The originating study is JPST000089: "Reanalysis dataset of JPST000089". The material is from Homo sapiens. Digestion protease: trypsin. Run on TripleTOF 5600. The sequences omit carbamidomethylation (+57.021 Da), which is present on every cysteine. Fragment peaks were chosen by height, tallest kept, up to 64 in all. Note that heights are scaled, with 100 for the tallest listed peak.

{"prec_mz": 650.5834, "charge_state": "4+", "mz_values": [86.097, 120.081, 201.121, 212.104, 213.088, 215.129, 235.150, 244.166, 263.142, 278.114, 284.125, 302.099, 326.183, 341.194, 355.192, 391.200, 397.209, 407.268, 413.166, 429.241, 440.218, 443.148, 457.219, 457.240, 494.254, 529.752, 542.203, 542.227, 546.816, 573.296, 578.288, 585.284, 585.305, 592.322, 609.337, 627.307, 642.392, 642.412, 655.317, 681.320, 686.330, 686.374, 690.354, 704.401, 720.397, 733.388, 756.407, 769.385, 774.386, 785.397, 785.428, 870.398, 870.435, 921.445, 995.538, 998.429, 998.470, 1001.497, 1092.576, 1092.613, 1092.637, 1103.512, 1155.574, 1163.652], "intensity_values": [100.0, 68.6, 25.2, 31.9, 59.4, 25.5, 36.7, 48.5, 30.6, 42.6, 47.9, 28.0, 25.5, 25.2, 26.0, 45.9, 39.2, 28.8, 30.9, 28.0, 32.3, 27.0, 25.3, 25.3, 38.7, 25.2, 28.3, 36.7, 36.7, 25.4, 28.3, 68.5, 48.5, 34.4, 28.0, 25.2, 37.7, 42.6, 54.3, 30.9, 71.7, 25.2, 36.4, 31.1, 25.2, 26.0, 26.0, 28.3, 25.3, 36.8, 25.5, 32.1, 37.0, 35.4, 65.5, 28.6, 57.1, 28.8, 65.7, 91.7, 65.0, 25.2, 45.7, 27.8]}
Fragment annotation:
244.166: y2+ +PK
585.284: y5+ +PDE
686.330: y6+ +T
785.397: y7+ +V
995.538: y9+ +PL
1092.576: y10+ +P
1163.652: y11+ +A
457.240: b5+
998.429: b10+
355.192: y3-H2O+
440.218: b5-NH3+
429.241: a5+
413.166: internal PGEE
494.254: internal PDIAP
542.203: internal PGEEE
86.097: imm L/I
Shortlist: {"GTGLQPGEEELPDIAPPLVTPDEPK": "90%"}
Calculated monoisotopic mass: 2598.3065 Da
Mass error: -0.8 ppm
Matched intensity: 29%
Bond coverage: 9 of 24
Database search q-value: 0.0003
From protein: Ubiquitin carboxyl-terminal hydrolase 5 (USP5, P45974)
Residues: 604-628